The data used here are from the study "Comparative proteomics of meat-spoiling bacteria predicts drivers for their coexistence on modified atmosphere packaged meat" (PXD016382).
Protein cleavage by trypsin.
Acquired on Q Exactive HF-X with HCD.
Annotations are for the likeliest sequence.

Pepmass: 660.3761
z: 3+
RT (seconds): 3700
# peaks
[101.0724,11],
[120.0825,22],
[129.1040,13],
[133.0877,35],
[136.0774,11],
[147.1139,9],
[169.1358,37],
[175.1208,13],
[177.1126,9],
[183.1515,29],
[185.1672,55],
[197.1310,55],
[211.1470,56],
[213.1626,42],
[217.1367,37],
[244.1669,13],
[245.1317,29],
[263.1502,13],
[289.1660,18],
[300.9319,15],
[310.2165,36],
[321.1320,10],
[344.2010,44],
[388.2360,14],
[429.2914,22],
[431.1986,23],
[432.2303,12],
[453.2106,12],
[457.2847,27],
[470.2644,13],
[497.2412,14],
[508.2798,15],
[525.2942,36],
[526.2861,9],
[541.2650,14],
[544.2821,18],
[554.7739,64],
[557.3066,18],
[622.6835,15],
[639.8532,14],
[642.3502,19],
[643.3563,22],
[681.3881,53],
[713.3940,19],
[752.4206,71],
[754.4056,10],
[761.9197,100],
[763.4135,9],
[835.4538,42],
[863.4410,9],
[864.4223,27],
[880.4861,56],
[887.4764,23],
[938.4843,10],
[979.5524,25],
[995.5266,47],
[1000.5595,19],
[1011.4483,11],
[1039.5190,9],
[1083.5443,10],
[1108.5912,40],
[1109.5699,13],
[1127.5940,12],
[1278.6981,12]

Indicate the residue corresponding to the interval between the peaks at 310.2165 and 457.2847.
That is a gap of 147.0682, so it matches phenylalanine (F) (residue mass 147.0684).

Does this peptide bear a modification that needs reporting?
No.

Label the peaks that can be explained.
175.1208 (y1 +R), 289.1660 (y2 +N), 388.2360 (y3 +V), 525.2942 (y4 +H), 263.1502 (y4++), 681.3881 (y6 +GV), 752.4206 (y7 +A), 880.4861 (y8 +Q), 979.5524 (y9 +V), 1278.6981 (y12 +GEL), 639.8532 (y12++), 713.3940 (y13++ +F), 761.9197 (y14++ +P), 835.4538 (y15++ +F), 557.3066 (y15+++), 622.6835 (y17+++ +PV), 211.1470 (b2 +LP), 310.2165 (b3 +V), 457.2847 (b4 +F), 887.4764 (b8), 1000.5595 (b9 +L), 432.2303 (y8-NH3++), 183.1515 (a2), 429.2914 (a4), 169.1358 (int. PV-CO), 185.1672 (int. LV-CO), 197.1310 (int. PV), 213.1626 (int. LV), 217.1367 (int. FP-CO), 245.1317 (int. FP), 344.2010 (int. PVF), 431.1986 (int. PFGE), 470.2644 (int. ELVQ), 544.2821 (int. PFGEL), 643.3563 (int. PFGELV), 101.0724 (immonium Q), 120.0825 (immonium F)

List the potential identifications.
LPVFPFGELVQAGVHVNR (prob. 99%)